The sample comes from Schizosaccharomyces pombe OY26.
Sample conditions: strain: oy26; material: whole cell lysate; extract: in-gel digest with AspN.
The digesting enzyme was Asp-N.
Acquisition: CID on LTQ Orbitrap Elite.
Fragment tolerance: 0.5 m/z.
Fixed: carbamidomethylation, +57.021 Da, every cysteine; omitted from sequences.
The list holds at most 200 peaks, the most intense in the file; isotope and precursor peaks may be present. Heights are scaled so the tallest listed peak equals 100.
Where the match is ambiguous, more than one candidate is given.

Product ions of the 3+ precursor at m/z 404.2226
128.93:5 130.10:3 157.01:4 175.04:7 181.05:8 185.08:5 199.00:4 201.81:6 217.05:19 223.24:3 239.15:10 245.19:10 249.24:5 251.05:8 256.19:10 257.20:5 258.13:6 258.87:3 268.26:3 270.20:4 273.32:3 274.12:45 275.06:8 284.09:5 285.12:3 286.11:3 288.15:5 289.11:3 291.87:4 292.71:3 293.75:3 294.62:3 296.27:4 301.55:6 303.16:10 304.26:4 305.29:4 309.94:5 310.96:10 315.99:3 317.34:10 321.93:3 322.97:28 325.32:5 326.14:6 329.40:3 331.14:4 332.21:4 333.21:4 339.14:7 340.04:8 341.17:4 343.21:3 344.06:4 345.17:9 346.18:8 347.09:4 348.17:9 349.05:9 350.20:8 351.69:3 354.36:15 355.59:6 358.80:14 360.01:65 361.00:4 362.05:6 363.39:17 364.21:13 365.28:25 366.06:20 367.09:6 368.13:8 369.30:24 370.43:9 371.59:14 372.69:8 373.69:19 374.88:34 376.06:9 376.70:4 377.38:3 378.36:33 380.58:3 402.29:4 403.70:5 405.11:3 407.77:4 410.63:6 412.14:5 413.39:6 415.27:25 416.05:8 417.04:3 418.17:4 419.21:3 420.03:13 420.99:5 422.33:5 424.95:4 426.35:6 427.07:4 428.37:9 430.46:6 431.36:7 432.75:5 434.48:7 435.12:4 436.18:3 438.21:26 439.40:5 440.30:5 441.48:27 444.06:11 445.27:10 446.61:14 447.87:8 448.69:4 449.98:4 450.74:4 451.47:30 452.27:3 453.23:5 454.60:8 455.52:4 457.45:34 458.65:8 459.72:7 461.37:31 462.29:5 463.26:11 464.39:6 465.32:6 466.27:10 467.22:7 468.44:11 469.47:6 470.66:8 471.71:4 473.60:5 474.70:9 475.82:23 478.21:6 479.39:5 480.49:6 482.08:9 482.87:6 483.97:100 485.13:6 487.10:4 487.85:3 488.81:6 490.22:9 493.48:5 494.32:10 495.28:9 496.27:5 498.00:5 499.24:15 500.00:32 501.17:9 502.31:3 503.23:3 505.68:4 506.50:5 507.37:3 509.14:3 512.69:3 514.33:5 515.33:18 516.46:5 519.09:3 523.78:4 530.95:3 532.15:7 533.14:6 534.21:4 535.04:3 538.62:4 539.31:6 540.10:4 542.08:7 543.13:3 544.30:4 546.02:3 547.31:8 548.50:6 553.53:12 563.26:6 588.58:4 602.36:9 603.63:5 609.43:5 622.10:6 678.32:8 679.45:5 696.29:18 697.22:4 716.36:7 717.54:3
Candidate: DEHINSLVRK (confident, 99%)
Mods: none
Monoisotopic mass: 1209.6466 Da
Error: -0.5 ppm
Explained intensity: 13%
Cleavages seen: 6 of 9
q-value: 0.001
Species: Schizosaccharomyces pombe
Order not fixed by the main ion series: D1-E2, L7-V8, R9-K10
Assigned peaks:
m/z 483.97: y8(2+)
m/z 415.27: y7(2+)
m/z 217.05: a2
m/z 696.29: b6
m/z 515.33: y4
m/z 358.80: y6(2+)
m/z 245.19: b2
m/z 303.16: y2
m/z 602.36: y5
m/z 516.46: y4 13C
m/z 697.22: b6 13C